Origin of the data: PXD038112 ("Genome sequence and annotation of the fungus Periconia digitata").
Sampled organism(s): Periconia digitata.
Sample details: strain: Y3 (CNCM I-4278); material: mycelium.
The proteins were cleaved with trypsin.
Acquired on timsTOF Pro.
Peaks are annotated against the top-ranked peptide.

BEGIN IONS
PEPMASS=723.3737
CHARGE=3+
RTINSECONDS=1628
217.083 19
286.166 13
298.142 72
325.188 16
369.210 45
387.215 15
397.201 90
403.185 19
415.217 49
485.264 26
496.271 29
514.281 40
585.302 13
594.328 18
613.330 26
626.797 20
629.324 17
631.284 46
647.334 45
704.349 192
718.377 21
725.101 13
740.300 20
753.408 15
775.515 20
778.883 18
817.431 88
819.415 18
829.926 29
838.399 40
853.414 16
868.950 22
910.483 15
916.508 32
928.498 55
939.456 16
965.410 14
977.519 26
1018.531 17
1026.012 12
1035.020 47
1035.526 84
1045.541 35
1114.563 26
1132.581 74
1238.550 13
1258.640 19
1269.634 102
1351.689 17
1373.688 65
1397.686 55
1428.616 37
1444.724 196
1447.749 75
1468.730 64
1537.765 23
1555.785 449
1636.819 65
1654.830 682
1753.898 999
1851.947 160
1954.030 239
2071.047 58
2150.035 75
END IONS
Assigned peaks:
647.33: y5
704.35: y6
817.43: y7
916.51: y8
1045.54: y9
1132.58: y10
1269.63: y11
1397.69: y12
1468.73: y13
1555.79: y14
1654.83: y15
1753.90: y16
1954.03: y18
977.52: y18^2+
1035.02: y19^2+
415.22: b4
514.28: b5
626.80: b12^2+
1351.69: b13
629.32: y5-H2O
1114.56: y10-H2O
1537.77: y14-H2O
1636.82: y15-H2O
819.42: y15-NH3^2+
868.95: y16-NH3^2+
1026.01: y19-H2O^2+
298.14: b3-H2O
397.20: b4-H2O
496.27: b5-H2O
753.41: b8-H2O
1018.53: b10-H2O
1447.75: b14-NH3
1035.53: y19^2+ iso1
Suggested sequence: VDTVVVSAQHSEVIGTEELR
Confidence in the match: confident
Modifications: none
Molecular formula: C92H154N26O34
Monoisotopic mass: 2167.1121 Da
Source protein: S-adenosylmethionine synthase (PDIGIT_LOCUS8269, A0A9W4UFV8)
Position in protein: 196-215
Protein's organism: Periconia digitata
Precursor neutral mass: 2167.099 Da
Order not shown by the fragments: T3-V4, T16-R20